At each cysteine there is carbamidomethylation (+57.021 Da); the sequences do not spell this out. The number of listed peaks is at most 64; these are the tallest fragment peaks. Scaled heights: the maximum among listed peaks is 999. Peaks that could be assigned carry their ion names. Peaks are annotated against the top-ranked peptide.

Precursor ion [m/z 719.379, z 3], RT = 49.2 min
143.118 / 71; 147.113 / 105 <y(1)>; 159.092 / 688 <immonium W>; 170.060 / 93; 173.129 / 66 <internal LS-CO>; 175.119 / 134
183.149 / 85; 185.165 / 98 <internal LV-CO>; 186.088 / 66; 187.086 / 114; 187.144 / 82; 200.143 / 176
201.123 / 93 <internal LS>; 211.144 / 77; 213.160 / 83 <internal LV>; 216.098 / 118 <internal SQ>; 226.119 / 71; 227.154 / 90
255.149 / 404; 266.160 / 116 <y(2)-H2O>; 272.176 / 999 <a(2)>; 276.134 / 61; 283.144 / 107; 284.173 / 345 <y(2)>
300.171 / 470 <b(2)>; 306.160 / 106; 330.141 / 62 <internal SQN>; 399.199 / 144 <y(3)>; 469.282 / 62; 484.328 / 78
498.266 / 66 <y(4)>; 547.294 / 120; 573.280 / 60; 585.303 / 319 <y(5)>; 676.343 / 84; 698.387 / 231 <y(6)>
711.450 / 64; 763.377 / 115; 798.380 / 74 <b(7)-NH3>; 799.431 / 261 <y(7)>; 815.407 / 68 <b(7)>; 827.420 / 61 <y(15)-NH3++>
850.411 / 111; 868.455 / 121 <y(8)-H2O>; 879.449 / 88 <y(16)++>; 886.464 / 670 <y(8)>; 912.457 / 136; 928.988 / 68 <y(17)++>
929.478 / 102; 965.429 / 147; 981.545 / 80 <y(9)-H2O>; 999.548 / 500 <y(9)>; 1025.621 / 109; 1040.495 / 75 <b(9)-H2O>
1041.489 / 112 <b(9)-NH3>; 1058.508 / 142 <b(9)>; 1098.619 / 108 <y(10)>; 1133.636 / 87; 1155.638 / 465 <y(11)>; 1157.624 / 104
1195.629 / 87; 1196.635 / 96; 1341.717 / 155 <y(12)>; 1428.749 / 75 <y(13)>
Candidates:
- WLVSQNSWGVLSTLSVDHK: 99%
Calculated mass: 2155.1062 Da | Backbone bonds with an ion: 15 of 18 | Neutral mass: 2155.115 Da | Order not shown by the fragments: W1-L2, S4-N6

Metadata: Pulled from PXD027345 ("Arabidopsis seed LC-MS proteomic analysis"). The sample material stems from Arabidopsis thaliana. The study follows total protein levels in Arabidopsis seeds at five physiological stages of germination: dry seed and 6, 26, 48 and 72 hours after imbibition, each in three biological replicates. The proteome was compared with total and polysome-associated mRNA from the same extracts to test whether changes in polysome association precede changes in protein abundance. Sample conditions: strain: Columbia-0; material: germinating seeds; genotype: wild type; extract: total protein, chloroform/methanol precipitation, tryptic digest. Enzymatic digestion was performed using trypsin. Instrument = Q Exactive HF; fragmentation = HCD.